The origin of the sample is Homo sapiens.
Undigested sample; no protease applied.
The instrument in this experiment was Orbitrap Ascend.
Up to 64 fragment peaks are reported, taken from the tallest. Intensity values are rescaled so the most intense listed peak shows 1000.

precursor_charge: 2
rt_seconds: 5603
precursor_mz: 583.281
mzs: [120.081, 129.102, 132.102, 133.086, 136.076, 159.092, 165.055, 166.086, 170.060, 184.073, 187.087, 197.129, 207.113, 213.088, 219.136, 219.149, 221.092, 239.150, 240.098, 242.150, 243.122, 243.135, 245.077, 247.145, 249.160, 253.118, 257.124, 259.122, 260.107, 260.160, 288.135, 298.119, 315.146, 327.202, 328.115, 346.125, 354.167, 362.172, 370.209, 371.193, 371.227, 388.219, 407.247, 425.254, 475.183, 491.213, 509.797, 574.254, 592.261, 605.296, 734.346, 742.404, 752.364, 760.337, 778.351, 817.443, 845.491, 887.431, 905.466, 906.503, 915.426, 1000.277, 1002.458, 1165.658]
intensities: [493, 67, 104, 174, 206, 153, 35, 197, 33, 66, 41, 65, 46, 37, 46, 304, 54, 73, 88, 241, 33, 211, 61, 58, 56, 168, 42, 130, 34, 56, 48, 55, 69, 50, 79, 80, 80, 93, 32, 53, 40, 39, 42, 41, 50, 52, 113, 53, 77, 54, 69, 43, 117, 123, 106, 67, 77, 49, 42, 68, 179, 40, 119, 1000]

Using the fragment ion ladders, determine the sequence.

At charge 2+, a precursor m/z of 583.281 gives a neutral mass of 1164.547 Da.

Reading from the C-terminal end, the y series starts at water plus a proton (19.018):
y1 132.102: +113.084 = L/I
y2 260.160: +128.058 = Q
y3 388.219: +128.059 = Q
From the end of the y ladder to the whole peptide (MH+): 777.34 = a gap that this step does not resolve

The b series goes from the N-terminus, and its starting value is a proton (1.007):
b2 247.145: +246.138 = maybe F + V; order not shown
b3 362.172: +115.027 = D
b4 491.213: +129.041 = E
b5 592.261: +101.048 = T

Across the two ladders, b 592.261 to the complement of y 388.219: 186.08 = W

Result: [gap 246.138]DETWQQL, incomplete where a mass is shown. I and L are not distinguished.

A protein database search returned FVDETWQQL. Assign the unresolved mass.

- FV: calculated 246.137, observed 246.138
Calculated mass 1164.545 Da; observed 1164.547 Da.

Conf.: secure
Assignments:
* 120.081 = imm. F
* 132.102 = y1
* 159.092 = imm. W
* 219.149 = a2
* 242.150 = y2-H2O
* 243.135 = y2-NH3
* 247.145 = b2
* 260.160 = y2
* 328.115 = int(DET-H2O)
* 346.125 = int(DET)
* 362.172 = b3
* 370.209 = y3-H2O
* 371.193 = y3-NH3
* 388.219 = y3
* 491.213 = b4
* 574.254 = b5-H2O
* 592.261 = b5
* 760.337 = b6-H2O